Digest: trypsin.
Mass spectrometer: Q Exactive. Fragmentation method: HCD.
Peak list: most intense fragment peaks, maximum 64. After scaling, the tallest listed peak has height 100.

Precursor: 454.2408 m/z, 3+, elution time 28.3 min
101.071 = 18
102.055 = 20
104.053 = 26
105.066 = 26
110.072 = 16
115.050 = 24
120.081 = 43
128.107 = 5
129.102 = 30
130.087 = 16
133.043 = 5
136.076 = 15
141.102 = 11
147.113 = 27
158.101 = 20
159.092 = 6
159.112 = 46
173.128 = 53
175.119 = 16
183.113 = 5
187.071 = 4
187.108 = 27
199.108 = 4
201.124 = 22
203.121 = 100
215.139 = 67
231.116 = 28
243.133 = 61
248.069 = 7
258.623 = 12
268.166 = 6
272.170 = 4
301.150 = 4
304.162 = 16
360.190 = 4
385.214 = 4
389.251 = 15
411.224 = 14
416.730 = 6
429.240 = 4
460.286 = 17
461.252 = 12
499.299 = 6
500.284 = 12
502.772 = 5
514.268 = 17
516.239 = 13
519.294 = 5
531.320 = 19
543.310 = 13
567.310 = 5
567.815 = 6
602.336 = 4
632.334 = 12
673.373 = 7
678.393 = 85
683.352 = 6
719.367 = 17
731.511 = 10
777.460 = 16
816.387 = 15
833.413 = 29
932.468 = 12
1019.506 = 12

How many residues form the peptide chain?
11 residues in total.

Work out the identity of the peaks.
* 147.113 = y1
* 389.251 = y2
* 632.334 = y4
* 719.367 = y5
* 360.190 = y5++
* 833.413 = y6
* 932.468 = y7
* 1019.506 = y8
* 243.133 = b2
* 429.240 = b4
* 129.102 = y1-H2O
* 130.087 = y1-NH3
* 499.299 = y3-H2O
* 500.284 = y3-NH3
* 816.387 = y6-NH3
* 411.224 = b4-H2O
* 215.139 = a2
* 301.150 = internal-SVN
* 101.071 = Q immonium
* 102.055 = E immonium

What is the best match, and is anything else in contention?
#1 LEVSVNSDQK(+114.04)K (confidence 99%)

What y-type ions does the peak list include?
y1, y2, y4, y5, y6, y7 and y8.